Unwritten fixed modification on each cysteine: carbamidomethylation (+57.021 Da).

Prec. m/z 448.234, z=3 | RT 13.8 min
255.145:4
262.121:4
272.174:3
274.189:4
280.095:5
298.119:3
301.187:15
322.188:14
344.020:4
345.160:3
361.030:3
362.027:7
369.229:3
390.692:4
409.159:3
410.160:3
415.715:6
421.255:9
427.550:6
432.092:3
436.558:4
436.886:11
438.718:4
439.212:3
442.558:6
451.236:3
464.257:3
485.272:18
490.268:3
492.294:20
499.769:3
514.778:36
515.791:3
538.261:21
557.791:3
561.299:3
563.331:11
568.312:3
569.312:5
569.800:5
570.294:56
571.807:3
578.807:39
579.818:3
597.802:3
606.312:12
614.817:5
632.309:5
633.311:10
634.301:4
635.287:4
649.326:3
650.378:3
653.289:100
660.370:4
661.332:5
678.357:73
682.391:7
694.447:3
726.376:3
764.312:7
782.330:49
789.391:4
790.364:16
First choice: WQTLREEQPR, probability 90%
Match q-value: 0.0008
Organism: Myxococcus xanthus
Peaks accounted for:
y2 272.174
y7++ 464.257
y8++ 514.778
y9++ 578.807
y2-NH3 255.145
y9-H2O++ 569.800
y9-NH3++ 570.294
b2-NH3 298.119
prec-NH3+++ 442.558

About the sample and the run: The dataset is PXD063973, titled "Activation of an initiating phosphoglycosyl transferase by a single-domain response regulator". Sample organism: Myxococcus xanthus DK 1622. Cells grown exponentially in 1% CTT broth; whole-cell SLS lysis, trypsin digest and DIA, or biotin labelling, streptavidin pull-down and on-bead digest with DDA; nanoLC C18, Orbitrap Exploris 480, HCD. Conditions of this sample: strain: DK1622 background; material: cells. enzyme=trypsin. MS/MS on Orbitrap Exploris 480, fragmentation by HCD.